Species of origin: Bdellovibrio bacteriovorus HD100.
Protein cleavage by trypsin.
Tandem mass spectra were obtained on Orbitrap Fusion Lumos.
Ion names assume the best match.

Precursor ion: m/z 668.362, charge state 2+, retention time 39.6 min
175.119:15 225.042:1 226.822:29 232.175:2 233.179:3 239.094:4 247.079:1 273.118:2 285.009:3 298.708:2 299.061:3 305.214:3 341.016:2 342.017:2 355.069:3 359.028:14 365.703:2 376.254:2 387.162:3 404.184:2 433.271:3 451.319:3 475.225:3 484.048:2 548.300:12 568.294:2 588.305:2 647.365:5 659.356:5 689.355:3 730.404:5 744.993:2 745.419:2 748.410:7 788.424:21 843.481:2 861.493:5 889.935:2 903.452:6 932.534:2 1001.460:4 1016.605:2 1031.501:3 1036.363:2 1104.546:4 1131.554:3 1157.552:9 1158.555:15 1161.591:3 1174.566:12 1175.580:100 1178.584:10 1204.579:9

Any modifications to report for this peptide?
Yes, as follows: a TMTpro tag on the N-terminus.

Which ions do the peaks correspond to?
* 175.12 = y1 +R
* 404.18 = y3 +ND
* 475.23 = y4 +A
* 588.31 = y5 +L
* 689.36 = y6 +T
* 788.42 = y7 +V
* 903.45 = y8 +D
* 433.27 = b1 +[TMTpro]-Q
* 548.30 = b2 +D
* 647.37 = b3 +V
* 748.41 = b4 +T
* 861.49 = b5 +L
* 932.53 = b6 +A
* 1161.59 = b8 +ND
* 273.12 = y2-17
* 387.16 = y3-17
* 730.40 = b4-18
* 843.48 = b5-18
* 659.36 = prec-18^2+
* 305.21 = whole tag

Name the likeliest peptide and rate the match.
#1 [TMTpro]-QDVTLANDR: 0.99

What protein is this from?
Uncharacterized protein (Bd2243, Q6MKY3), residues 96 to 104.

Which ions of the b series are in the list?
b1, b2, b3, b4, b5, b6 and b8.

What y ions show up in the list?
y1, y3, y4, y5, y6, y7 and y8.